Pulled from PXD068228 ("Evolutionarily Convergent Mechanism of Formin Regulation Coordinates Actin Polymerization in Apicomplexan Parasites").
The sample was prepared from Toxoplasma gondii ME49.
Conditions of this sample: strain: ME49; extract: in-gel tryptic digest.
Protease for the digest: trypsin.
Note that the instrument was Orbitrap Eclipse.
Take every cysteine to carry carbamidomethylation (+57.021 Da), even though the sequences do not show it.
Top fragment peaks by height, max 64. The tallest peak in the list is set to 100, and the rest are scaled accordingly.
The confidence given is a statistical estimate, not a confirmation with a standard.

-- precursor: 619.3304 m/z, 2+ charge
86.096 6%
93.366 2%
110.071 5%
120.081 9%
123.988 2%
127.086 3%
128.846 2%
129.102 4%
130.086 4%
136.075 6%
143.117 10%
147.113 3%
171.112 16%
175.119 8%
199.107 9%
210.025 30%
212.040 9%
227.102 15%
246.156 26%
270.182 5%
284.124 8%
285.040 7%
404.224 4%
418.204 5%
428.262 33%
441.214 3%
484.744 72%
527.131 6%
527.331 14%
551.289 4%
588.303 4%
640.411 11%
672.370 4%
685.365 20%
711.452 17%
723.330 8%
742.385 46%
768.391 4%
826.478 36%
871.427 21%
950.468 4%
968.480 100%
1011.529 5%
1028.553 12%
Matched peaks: 86.096 [immonium L/I] | 143.117 [a2] | 171.112 [b2] | 175.119 [y1] | 199.107 [int(PE-CO)] | 227.102 [int(PE)] | 246.156 [y2] | 270.182 [b3] | 284.124 [int(PEG)] | 418.204 [y4] | 484.744 [y10^2] | 685.365 [y7] | 742.385 [y8] | 871.427 [y9] | 950.468 [y10-H2O] | 968.480 [y10]
Rank 1: GLVPEGPGLGDAR, 0.99
Precursor error: -0.0 ppm
Organism: Toxoplasma gondii
Residues the ladder does not order: G1-L2, P7-L9, G10-D11